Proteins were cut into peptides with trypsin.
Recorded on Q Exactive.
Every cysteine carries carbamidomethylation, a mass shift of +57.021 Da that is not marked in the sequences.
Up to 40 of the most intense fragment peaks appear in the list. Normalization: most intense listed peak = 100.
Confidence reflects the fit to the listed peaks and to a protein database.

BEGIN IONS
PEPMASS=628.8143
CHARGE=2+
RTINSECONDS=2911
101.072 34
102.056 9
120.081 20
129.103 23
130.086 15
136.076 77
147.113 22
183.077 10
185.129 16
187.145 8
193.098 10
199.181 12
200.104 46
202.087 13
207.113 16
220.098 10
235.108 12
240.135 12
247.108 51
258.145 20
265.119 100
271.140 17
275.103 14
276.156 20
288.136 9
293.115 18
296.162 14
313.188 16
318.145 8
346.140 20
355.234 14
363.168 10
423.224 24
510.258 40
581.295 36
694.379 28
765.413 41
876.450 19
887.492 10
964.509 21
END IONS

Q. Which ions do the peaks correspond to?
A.
  147.113 y1
  276.156 y2
  423.224 y3
  510.258 y4
  581.295 y5
  694.379 y6
  765.413 y7
  964.509 y9
  293.115 b2
  129.103 y1-H2O
  130.086 y1-NH3
  258.145 y2-H2O
  876.450 y8-NH3
  275.103 b2-H2O
  346.140 b3-H2O
  102.056 a1
  265.119 a2
  185.129 int AL
  200.104 int AQ
  207.113 int YA-CO
  235.108 int YA
  271.140 int AQA
  313.188 int QAL
  363.168 int YAQ
  101.072 immonium Q
  120.081 immonium F
  136.076 immonium Y

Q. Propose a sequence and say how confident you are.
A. EYAQALASFEK
Estimated confidence: 0.99

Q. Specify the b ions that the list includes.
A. b2.